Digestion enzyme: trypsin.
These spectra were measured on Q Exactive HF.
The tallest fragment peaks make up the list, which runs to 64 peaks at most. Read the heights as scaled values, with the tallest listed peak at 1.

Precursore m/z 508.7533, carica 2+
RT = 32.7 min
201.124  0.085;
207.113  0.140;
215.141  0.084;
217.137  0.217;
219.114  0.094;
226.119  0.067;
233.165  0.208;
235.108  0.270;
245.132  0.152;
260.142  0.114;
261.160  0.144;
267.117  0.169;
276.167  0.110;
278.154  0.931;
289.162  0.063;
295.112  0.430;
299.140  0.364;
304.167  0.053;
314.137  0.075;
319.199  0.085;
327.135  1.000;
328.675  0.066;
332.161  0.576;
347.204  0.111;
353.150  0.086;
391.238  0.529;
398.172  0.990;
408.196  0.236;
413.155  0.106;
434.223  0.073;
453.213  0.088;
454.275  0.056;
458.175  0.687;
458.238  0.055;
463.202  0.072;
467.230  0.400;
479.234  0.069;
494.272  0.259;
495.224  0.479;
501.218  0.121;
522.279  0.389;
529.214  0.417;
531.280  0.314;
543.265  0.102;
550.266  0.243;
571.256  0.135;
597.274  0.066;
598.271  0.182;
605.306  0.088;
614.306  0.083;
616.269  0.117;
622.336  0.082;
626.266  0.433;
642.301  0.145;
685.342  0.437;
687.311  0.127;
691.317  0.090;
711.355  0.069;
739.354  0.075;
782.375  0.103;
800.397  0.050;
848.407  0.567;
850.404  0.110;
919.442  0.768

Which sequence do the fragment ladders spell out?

Precursor (2+) at m/z 508.7533: neutral mass 1015.492 Da.

Here is the y series, read from the C-terminus and starting from water plus a proton (19.018):
y2 278.154: +259.136 = maybe K + M; order not shown
y3 391.238: +113.084 = L/I
y4 522.279: +131.041 = M
y5 685.342: +163.063 = Y
y6 848.407: +163.065 = Y
y7 919.442: +71.035 = A
Beyond the last y ion, up to the whole peptide (MH+): 97.06 = P

Series: b; read from: N-terminus; start: a proton (1.007):
b(n) 332.161: +331.154 = unidentified residues
b(n) 495.224: +163.063 = Y
b(n) 626.266: +131.042 = M
b(n) 739.354: +113.088 = L/I
Interval from the last b ion to the full peptide (MH+ less H2O): 259.13 = maybe K + M; order not shown

Partial sequence: PAYYML<259.136>. Read L as L or I.

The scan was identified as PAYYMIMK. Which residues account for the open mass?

MK accounts for the 259.136 gap (calc. 259.135).
Peptide mass: 1015.487 Da (calculated).

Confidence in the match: firm, 99%
Identified fragments:
- int. AYY, 398.172
- y2+, 278.154
- y7+, 919.442
- int. YYM, 458.175
- b3+, 332.161
- y6+, 848.407
- y3+, 391.238
- b4+, 495.224
- y5+, 685.342
- b5+, 626.266
- int. AYYM, 529.214
- a4+, 467.230
- y4+, 522.279
- int. YMI, 408.196
- a5+, 598.271
- int. YYMI, 571.256
- y2-H2O+, 260.142
- b6+, 739.354
- a6+, 711.355
- a3+, 304.167